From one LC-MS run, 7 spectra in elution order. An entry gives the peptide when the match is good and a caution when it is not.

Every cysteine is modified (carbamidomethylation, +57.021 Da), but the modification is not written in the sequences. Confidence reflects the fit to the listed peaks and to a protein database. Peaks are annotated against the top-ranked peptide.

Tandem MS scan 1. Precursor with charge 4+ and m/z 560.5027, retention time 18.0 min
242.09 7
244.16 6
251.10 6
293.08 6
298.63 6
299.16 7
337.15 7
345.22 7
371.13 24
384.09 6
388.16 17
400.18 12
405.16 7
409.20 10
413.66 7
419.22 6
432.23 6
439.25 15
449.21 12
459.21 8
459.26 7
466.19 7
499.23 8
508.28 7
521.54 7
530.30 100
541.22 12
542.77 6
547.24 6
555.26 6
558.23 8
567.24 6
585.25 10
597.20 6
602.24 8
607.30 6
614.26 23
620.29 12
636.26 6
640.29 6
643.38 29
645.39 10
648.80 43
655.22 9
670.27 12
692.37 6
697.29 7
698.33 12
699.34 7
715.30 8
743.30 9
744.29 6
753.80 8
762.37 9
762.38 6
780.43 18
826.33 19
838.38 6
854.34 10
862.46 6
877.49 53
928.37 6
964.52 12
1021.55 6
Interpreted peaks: 345.22 is y3, 459.26 is y4, 530.30 is y5, 643.38 is y6, 780.43 is y7, 877.49 is y8, 439.25 is y8(2+), 964.52 is y9, 620.29 is y11(2+), 648.80 is y12(2+), 698.33 is y13(2+), 558.23 is b10(2+), 640.29 is y12-NH3(2+), 242.09 is b2-H2O, 371.13 is b3-H2O, 499.23 is b4-H2O, 614.26 is b5-H2O, 743.30 is b6-H2O, 826.33 is b7-H2O, 413.66 is b7-H2O(2+)
Peptide call: QMEKDET(-18.01)VGDCSPHIANIGR, unlikely, 25%; QMEKD(-18.01)ETVGDCSPHIANIGR, unlikely, 25%; QME(-18.01)KDETVGDCSPHIANIGR, unlikely, 20%; QMEKDE(-18.01)TVGDCSPHIANIGR, unlikely, 20%
The doubt is over which residue is modified.
Precursor neutral mass: 2237.982 Da

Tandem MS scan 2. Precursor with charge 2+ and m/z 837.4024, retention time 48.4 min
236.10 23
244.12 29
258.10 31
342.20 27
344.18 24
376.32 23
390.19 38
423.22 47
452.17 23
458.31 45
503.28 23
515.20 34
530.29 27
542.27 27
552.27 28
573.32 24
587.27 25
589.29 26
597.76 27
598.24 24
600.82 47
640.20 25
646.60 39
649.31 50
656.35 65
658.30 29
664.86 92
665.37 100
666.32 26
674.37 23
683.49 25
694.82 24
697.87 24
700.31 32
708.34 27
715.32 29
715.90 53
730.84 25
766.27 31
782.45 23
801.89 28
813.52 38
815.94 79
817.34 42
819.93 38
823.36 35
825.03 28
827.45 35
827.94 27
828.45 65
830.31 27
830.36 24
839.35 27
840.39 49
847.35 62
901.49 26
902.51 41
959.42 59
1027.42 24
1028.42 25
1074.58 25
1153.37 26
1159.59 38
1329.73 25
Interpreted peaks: 390.19 is y3, 503.28 is y4, 827.45 is y7, 1159.59 is y11, 730.84 is y14(2+), 515.20 is b5, 847.35 is b9, 244.12 is y2-NH3, 830.31 is b9-NH3
Peptide call: NVGDEGGFAPNILENK, likely, 75%
Precursor neutral mass: 1672.790 Da

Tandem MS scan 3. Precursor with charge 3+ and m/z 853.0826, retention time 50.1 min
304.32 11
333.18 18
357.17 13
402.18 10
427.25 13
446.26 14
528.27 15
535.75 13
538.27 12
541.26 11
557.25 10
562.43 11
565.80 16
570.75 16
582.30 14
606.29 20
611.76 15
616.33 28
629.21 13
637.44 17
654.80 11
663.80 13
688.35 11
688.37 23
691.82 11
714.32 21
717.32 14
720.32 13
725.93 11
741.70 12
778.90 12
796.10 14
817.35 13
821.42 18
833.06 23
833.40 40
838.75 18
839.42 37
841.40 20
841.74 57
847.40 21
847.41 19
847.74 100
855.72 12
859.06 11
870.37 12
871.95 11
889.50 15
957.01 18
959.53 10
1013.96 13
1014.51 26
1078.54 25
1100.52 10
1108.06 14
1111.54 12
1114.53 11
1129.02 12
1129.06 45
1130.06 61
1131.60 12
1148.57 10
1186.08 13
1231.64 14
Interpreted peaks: 333.18 is y3, 446.26 is y4, 688.37 is y6, 959.53 is y9, 565.80 is y12(2+), 1231.64 is y13, 616.33 is y13(2+), 821.42 is y17(2+), 1078.54 is y21(2+), 1129.06 is y22(2+), 1186.08 is y23(2+), 402.18 is b3, 817.35 is b6, 570.75 is b9(2+), 663.80 is b11(2+), 714.32 is b12(2+), 629.21 is b5-NH3, 611.76 is b10-NH3(2+), 654.80 is b11-H2O(2+), 870.37 is b17-NH3(2+), 847.41 is precursor-NH3(3+)
Peptide call: WNTEDK(+43.01)VSHVSTGGGASLELLEGK, probable, 85%
Mass error: -7.7 ppm
Bond coverage: 12 of 23
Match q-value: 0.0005
Precursor neutral mass: 2556.226 Da
Order not fixed by the main ion series: E4-K6, S8-H9, V10-S11, A16-L18, E19-L20, E22-K24

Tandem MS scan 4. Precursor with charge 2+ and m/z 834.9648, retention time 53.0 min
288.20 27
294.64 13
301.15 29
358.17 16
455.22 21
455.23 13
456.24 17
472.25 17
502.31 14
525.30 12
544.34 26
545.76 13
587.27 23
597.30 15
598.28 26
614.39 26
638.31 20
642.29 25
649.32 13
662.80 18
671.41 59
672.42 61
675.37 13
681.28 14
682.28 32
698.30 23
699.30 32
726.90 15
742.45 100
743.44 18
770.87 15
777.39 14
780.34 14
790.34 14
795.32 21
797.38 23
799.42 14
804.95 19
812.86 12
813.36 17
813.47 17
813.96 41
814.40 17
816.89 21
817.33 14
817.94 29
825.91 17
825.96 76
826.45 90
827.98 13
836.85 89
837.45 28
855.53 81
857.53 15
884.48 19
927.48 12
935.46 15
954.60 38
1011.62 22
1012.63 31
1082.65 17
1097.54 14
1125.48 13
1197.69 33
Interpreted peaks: 288.20 is y2, 614.39 is y5, 671.41 is y6, 742.45 is y7, 855.53 is y8, 954.60 is y9, 1011.62 is y10, 1082.65 is y11, 1197.69 is y12, 301.15 is b3, 472.25 is b4, 587.27 is b5, 814.40 is b8, 927.48 is b9, 726.90 is y14-NH3(2+), 455.22 is b4-NH3, 698.30 is b7-NH3, 797.38 is b8-NH3, 455.23 is b9-H2O(2+), 825.96 is precursor-H2O(2+), 826.45 is precursor-NH3(2+), 358.17 is int(K(+43.01)DA)
Peptide call: QATK(+43.01)DAGVIAGLNVLR, probable, 85%
Mass error: -10.1 ppm
Bond coverage: 10 of 15
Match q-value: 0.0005
Precursor neutral mass: 1667.915 Da
Order not fixed by the main ion series: Q1-T3, L12-V14, L15-R16

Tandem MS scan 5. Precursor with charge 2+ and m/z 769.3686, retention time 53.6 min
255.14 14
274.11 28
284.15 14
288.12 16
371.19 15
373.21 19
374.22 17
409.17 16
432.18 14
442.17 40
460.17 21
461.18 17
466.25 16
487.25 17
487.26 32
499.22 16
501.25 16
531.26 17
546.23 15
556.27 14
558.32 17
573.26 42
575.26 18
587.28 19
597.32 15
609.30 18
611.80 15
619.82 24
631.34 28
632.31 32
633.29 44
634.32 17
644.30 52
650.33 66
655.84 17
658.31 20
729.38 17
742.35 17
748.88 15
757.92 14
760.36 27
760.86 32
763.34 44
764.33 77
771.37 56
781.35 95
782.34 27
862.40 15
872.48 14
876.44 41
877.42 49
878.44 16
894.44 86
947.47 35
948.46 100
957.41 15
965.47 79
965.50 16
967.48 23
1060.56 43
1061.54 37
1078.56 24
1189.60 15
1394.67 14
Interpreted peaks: 373.21 is y3, 487.26 is y4, 650.33 is y5, 781.35 is y6, 894.44 is y7, 965.50 is y8, 1078.56 is y9, 1189.60 is y10, 460.17 is b5, 573.26 is b6, 644.30 is b7, 255.14 is y2-NH3, 632.31 is y5-H2O, 633.29 is y5-NH3, 763.34 is y6-H2O, 764.33 is y6-NH3, 876.44 is y7-H2O, 877.42 is y7-NH3, 947.47 is y8-H2O, 948.46 is y8-NH3, 1060.56 is y9-H2O, 1061.54 is y9-NH3, 531.26 is y9-NH3(2+), 274.11 is b3-H2O, 442.17 is b5-H2O, 760.36 is precursor-H2O(2+), 760.86 is precursor-NH3(2+)
Peptide call: GSFGE(-18.01)LALMYNTPR, likely, 70%; GS(-18.01)FGELALMYNTPR, unlikely, 15%
The doubt is over which residue is modified.
Precursor neutral mass: 1536.723 Da

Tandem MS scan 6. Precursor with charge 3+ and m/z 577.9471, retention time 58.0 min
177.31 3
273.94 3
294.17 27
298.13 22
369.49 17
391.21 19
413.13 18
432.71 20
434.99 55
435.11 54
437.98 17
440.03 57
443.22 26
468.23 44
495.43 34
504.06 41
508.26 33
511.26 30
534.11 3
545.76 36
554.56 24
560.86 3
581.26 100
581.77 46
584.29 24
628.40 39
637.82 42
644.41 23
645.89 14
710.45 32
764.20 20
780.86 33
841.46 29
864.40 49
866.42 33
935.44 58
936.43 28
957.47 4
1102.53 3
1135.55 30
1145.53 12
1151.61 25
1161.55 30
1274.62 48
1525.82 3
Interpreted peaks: 294.17 is b2, 391.21 is b3, 864.40 is b6, 432.71 is b6(2+), 935.44 is b7, 468.23 is b7(2+), 1161.55 is b9, 581.26 is b9(2+), 1274.62 is b10, 637.82 is b10(2+), 866.42 is precursor(2+)
Peptide call: RHPYFYAPELLYY, confident, 98%
Mass error: -15.1 ppm
Bond coverage: 6 of 12
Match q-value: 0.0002
Precursor neutral mass: 1730.819 Da
Order not fixed by the main ion series: R1-H2, Y4-Y6, P8-E9, L11-Y13

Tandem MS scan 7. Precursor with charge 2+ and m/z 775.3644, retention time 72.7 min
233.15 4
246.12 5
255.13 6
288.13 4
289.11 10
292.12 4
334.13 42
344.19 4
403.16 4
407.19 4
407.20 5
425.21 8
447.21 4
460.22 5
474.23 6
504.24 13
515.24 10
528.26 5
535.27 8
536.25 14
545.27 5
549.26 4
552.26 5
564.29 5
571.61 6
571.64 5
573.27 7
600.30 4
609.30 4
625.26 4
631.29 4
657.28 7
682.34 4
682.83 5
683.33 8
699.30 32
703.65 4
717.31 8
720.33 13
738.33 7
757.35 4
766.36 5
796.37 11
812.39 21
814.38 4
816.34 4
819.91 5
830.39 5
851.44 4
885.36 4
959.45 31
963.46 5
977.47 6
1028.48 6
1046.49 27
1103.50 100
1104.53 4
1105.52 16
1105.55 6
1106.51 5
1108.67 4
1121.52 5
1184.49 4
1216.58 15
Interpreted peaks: 425.21 is y3, 536.25 is y4, 699.30 is y5, 812.39 is y6, 959.45 is y7, 1046.49 is y8, 1103.50 is y9, 552.26 is y9(2+), 1216.58 is y10, 682.34 is y11(2+), 334.13 is b3, 447.21 is b4, 504.24 is b5, 738.33 is b7, 851.44 is b8, 407.20 is y3-H2O, 1028.48 is y8-H2O, 515.24 is y8-NH3(2+), 600.30 is y10-NH3(2+), 573.27 is b6-H2O, 720.33 is b7-H2O, 766.36 is precursor-H2O(2+)
Peptide call: DAFLGSFLYE(-18.01)YSR, possible, 55%; DAFLGSFLYEYS(-18.01)R, unlikely, 30%
The doubt is over which residue is modified.
Precursor neutral mass: 1548.714 Da

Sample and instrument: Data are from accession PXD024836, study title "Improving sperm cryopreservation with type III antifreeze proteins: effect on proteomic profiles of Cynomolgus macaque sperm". The sample: organism: Macaca fascicularis; material: sperm. The digesting enzyme was trypsin. Analysis was carried out on timsTOF Pro.